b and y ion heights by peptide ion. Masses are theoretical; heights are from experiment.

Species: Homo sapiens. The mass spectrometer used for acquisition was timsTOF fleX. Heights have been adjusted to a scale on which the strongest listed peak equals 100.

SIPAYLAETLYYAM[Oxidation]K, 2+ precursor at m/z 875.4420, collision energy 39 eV
845.44 (36.9) "b8",
905.44 (20.0) "y7",
946.49 (100.0) "b9",
1034.49 (43.1) "y8",
1059.57 (60.0) "b10",
1105.52 (60.0) "y9"

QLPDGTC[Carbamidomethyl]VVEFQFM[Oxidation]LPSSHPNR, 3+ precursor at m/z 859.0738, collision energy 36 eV
794.39 (89.1) "y7",
871.40 (98.2) "b8",
907.47 (38.2) "y8",
982.46 (100.0) "y16²⁺",
1061.50 (43.7) "y18²⁺",
1099.51 (18.2) "b10",
1167.54 (94.6) "y20²⁺"

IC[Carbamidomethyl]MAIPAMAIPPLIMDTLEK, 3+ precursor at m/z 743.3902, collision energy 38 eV
476.20 (31.3) "b4",
849.44 (23.3) "y7",
888.41 (8.0) "b8",
959.45 (100.0) "b9",
962.52 (27.0) "y8",
1059.58 (19.6) "y9",
1072.54 (25.8) "b10",
1156.63 (44.2) "y10"